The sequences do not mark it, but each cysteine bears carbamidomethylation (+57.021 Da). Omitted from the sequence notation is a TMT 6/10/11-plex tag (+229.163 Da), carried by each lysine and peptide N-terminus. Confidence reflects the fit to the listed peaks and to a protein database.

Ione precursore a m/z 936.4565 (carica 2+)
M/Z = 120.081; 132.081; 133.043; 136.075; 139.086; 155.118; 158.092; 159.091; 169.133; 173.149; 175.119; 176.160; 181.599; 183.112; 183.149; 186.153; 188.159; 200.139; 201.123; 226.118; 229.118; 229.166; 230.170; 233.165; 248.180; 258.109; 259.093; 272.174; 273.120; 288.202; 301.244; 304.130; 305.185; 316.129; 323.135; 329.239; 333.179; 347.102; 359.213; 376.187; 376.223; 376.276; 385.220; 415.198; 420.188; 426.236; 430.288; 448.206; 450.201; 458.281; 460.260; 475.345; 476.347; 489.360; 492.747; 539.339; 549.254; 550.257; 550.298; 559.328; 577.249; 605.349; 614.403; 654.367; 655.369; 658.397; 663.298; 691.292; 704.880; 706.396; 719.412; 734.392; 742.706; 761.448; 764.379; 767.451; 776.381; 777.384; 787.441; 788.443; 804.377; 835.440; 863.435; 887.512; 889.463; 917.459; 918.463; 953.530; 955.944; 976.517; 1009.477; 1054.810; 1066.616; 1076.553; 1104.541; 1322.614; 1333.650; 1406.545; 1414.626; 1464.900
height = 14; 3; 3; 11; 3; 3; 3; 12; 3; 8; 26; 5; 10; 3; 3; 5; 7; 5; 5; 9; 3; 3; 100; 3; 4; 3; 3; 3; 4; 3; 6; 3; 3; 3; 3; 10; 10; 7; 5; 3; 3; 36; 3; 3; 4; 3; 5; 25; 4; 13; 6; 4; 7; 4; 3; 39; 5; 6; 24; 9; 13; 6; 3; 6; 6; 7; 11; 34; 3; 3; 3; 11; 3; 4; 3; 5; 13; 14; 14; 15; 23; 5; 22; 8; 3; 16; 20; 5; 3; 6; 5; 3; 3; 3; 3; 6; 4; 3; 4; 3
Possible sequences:
1. VEFEELCADLFDR [0.99]
Modifications: only the fixed ones
Calculated mass: 1870.8974 Da
Precursor mass error: +0.6 ppm
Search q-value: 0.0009
Source protein: Hypoxia up-regulated protein 1 (Hyou1, Q63617)
Taxon: Rattus norvegicus
Order not fixed by the main ion series: C7-D9, L10-D12
Annotated peaks: 120.081: imm F | 133.043: imm C(cam) | 158.092: y1-NH3 | 175.119: y1 | 230.170: cleaved tag | 273.120: y2-NH3 | 301.244: a1 | 329.239: b1 | 420.188: y3-NH3 | 430.288: a2 | 458.281: b2 | 550.298: y4 | 605.349: b3 | 706.396: a4 | 734.392: b4 | 835.440: a5 | 863.435: b5 | 976.517: b6 | 1009.477: y8 | 1322.614: b9 | 1414.626: y11

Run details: The sample under study is from Rattus norvegicus. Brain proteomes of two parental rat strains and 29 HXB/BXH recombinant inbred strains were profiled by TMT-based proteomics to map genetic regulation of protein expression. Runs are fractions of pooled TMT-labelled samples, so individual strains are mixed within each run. Sample details: material: whole brain. The digesting enzyme was trypsin. Acquisition details: instrument Orbitrap Fusion, fragmentation HCD.